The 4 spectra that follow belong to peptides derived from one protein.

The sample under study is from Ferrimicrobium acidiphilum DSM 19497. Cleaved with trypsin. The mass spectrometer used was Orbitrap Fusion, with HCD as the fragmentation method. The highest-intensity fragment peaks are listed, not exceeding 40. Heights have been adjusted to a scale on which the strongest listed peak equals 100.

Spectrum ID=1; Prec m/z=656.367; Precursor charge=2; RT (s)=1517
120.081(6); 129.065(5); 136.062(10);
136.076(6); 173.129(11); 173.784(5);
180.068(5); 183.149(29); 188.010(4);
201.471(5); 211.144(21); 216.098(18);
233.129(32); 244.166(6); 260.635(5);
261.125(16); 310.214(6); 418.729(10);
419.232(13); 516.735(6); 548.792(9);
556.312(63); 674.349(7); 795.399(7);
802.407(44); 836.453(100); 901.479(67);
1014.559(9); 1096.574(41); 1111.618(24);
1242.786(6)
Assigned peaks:
mz,ion
244.166,y2 +PK
674.349,y6
802.407,y8 +GA
901.479,y9 +V
1014.559,y10 +I
1111.618,y11 +P
556.312,y11++
173.129,a2
310.214,internal PIV
Hits:
- SIPIVGANSTQPK - almost certain, 99%

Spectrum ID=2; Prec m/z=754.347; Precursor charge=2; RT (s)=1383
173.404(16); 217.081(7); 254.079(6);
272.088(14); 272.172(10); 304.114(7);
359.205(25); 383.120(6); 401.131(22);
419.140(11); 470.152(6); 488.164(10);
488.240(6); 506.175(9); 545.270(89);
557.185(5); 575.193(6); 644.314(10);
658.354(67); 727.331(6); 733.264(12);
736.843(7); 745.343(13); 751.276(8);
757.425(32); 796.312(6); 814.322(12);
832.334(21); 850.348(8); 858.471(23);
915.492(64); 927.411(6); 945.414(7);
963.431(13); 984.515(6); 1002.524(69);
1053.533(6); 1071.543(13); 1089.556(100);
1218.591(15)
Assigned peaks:
mz,ion
272.172,y2 +PR
359.205,y3 +S
545.270,y5 +GE
658.354,y6 +I
757.425,y7 +V
858.471,y8 +T
915.492,y9 +G
1002.524,y10 +S
1089.556,y11 +S
1218.591,y12 +Q[Deamidated]
419.140,b4
506.175,b5 +S
751.276,b8 +SGT
850.348,b9 +V
963.431,b10 +I
984.515,y10-H2O
1071.543,y11-H2O
644.314,y13-H2O++
272.088,b3-H2O
401.131,b4-H2O
488.164,b5-H2O
575.193,b6-H2O
733.264,b8-H2O
832.334,b9-H2O
945.414,b10-H2O
745.343,precursor-H2O++
217.081,internal SQ[Deamidated]
304.114,internal SSQ[Deamidated]
Hits:
- N[Deamidated]SSQ[Deamidated]SSGTVIGESPR - almost certain, 99%

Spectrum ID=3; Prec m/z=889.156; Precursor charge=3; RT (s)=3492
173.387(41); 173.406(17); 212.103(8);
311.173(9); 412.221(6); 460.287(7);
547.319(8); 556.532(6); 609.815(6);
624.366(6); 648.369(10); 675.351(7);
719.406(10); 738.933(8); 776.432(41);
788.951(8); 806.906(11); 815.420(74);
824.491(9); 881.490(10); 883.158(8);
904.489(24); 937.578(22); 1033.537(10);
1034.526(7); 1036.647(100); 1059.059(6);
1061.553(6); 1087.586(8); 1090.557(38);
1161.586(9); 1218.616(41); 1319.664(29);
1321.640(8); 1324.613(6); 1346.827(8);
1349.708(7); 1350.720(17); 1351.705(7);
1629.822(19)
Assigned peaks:
mz,ion
460.287,y4
547.319,y5 +S
648.369,y6 +T
719.406,y7 +A
776.432,y8 +G
904.489,y9 +Q
1033.537,y10 +E
1090.557,y11 +G
1161.586,y12 +A
1218.616,y13 +G
609.815,y13++
1319.664,y14 +T
1629.822,y17 +PNV
815.420,y17++
624.366,b6
824.491,b8 +TV
937.578,b9 +L
1036.647,b10 +V
1346.827,b13 +PNV
881.490,b18++
806.906,y17-NH3++
883.158,precursor-H2O+++
212.103,internal PN
311.173,internal VPN
412.221,internal PNVT
Hits:
- PKPTVTTVLVPNVTGAGEQGATSALTR - almost certain, 99%

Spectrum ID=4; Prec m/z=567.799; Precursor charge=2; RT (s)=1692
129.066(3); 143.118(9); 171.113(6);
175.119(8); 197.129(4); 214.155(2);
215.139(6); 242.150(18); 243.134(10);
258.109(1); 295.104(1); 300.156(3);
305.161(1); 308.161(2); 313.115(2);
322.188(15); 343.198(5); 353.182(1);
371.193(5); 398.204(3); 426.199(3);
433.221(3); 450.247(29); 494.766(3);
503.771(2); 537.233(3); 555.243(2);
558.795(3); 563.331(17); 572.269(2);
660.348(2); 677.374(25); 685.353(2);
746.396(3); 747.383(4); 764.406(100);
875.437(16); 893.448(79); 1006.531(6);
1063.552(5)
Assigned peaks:
mz,ion
175.119,y1 +R
322.188,y2 +F
450.247,y3 +Q
563.331,y4 +I
677.374,y5 +N
764.406,y6 +S
893.448,y7 +Q[Deamidated]
1006.531,y8 +L
503.771,y8++
1063.552,y9 +G
129.066,b2 +AG
242.150,b3 +L
371.193,b4 +Q[Deamidated]
572.269,b6 +SN
685.353,b7 +I
305.161,y2-NH3
433.221,y3-NH3
660.348,y5-NH3
746.396,y6-H2O
747.383,y6-NH3
875.437,y7-H2O
494.766,y8-H2O++
353.182,b4-H2O
555.243,b6-NH3
214.155,a3
343.198,a4
558.795,precursor-H2O++
143.118,internal GL-CO
171.113,internal GL
215.139,internal LQ[Deamidated]-CO
243.134,internal LQ[Deamidated]
300.156,internal GLQ[Deamidated]
Hits:
- AGLQ[Deamidated]SNIQFR - almost certain, 99%

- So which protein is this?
  non-specific serine/threonine protein kinase (pknB1, A0A0D8FTE6).

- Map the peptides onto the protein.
  SIPIVGANSTQPK (318-330), PKPTVTTVLVPNVTGAGEQGATSALTR (366-392), AGLQSNIQFR (393-402), NSSQSSGTVIGESPR (403-417).

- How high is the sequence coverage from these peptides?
  Of 660 residues, they cover 65 (10%).